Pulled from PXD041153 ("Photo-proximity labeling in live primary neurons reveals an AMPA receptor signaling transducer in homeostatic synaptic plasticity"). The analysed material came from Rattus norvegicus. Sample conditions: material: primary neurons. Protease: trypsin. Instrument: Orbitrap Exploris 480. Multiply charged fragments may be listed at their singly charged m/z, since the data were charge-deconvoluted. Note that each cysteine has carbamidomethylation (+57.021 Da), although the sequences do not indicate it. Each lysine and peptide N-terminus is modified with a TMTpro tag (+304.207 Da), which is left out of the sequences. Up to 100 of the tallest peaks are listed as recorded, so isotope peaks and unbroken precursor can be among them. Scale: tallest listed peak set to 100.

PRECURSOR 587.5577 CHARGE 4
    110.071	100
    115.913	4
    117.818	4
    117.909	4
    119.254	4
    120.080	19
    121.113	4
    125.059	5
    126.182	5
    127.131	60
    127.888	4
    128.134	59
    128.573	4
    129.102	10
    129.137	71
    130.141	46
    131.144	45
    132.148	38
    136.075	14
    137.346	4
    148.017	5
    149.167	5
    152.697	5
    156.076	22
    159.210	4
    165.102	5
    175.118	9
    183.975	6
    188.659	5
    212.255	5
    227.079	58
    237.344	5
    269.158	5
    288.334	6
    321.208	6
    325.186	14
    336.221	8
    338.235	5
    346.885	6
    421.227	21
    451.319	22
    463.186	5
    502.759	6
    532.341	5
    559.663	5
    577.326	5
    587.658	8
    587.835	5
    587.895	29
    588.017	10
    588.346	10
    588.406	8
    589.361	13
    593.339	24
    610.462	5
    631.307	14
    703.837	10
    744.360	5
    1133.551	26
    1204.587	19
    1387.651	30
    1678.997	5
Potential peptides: {"VQGHDYEAGGSVIHPLNLH": 0.99}
Modifications: only the fixed ones
Theoretical neutral mass: 2346.2041 Da
Share of listed intensity explained: 65%
Backbone bonds with an ion: 10 of 18
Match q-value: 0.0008
Source protein: Prenylcysteine oxidase 1 (Pcyox1, Q99ML5)
Organism: Rattus norvegicus
Measured neutral mass: 2346.202 Da
Stretches of unproven order: V1-Q2, H4-D5, G10-H14, P15-N17
Explained peaks: immonium H at 110.071, tag reporter at 129.137, tag reporter at 127.131, tag reporter at 128.134, tag reporter at 130.141, tag reporter at 131.144, tag reporter at 132.148, b11-H2O at 1387.651, b7 at 1133.551, y5 at 593.339, y1 at 156.076, b5 2+ at 421.227, b8 at 1204.587, immonium Y at 136.075, internal-PLN at 325.186, b9 2+ at 631.307, b3 at 589.361, b6 2+ at 502.759, b12-NH3 2+ at 744.360, b2 at 532.341, y2 at 269.158